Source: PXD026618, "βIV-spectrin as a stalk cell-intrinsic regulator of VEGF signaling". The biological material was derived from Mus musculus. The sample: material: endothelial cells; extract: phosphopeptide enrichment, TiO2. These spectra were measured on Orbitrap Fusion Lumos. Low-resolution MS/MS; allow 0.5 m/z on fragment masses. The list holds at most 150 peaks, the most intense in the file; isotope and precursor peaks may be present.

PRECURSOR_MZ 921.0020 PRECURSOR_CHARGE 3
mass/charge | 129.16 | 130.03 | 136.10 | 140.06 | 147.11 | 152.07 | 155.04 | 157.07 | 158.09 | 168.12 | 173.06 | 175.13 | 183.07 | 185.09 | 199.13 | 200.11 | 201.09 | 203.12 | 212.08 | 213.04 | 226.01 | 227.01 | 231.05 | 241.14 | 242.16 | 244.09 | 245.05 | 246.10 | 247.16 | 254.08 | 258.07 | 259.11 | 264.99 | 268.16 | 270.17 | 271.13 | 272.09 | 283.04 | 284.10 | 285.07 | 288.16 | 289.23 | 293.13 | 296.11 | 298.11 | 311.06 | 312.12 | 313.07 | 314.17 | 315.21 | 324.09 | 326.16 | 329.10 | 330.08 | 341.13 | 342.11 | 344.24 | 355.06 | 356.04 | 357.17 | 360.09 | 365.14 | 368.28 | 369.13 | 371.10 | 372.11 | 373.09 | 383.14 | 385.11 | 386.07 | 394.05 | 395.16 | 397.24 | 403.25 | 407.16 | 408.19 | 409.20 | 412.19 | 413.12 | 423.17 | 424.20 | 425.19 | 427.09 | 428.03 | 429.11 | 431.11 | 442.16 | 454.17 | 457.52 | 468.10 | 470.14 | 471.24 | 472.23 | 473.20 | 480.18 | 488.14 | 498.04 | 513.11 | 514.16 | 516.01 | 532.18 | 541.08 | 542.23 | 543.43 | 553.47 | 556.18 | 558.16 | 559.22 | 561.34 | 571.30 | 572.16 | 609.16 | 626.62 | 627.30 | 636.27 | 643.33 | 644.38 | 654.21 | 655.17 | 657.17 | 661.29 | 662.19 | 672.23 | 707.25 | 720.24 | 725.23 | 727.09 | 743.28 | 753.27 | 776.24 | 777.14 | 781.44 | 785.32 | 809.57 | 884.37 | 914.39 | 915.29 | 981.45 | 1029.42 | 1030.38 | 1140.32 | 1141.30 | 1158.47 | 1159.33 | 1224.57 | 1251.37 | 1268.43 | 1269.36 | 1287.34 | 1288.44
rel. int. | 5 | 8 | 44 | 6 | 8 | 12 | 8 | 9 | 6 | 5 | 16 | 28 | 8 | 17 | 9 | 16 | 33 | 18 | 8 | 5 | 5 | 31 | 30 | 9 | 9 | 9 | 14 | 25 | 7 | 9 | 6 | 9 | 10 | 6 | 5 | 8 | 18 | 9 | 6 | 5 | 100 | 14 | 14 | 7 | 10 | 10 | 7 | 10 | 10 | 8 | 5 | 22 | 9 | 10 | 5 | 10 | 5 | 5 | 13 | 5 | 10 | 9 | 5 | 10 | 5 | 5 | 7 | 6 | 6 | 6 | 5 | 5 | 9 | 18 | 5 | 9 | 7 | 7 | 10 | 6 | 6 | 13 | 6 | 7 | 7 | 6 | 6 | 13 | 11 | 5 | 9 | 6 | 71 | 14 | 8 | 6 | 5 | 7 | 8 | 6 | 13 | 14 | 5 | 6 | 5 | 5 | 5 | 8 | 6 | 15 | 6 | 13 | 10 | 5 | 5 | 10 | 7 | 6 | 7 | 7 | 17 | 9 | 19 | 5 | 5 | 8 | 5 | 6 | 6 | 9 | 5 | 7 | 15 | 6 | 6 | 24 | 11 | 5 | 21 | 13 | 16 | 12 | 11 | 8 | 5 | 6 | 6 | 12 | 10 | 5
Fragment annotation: [(175.13, "y1"), (288.16, "y2"), (403.25, "y3"), (532.18, "y4"), (661.29, "y5"), (776.24, "y6"), (472.23, "y7^2+"), (231.05, "b2"), (360.09, "b3"), (431.11, "b4"), (488.14, "b5"), (559.22, "b6"), (672.23, "b7"), (743.28, "b8"), (157.07, "y1-18"), (270.17, "y2-18"), (423.17, "y7-98^2+"), (342.11, "b3-18"), (413.12, "b4-18"), (470.14, "b5-18"), (203.12, "a2"), (136.10, "imm. Y"), (662.19, "y5 iso1"), (777.14, "y6 iso1")]
Peptide candidates:
1) TEEAGALAQDEYEEDS[Phospho]S[Phospho]DEEDIR - tentative, 40%
2) TEEAGALAQDEY[Phospho]EEDS[Phospho]SDEEDIR - speculative, 35%
3) TEEAGALAQDEY[Phospho]EEDSS[Phospho]DEEDIR - speculative, 20%
Too few site-determining ions to place the modification firmly.
Protein match: Ribosome biogenesis protein BOP1 (Bop1, P97452)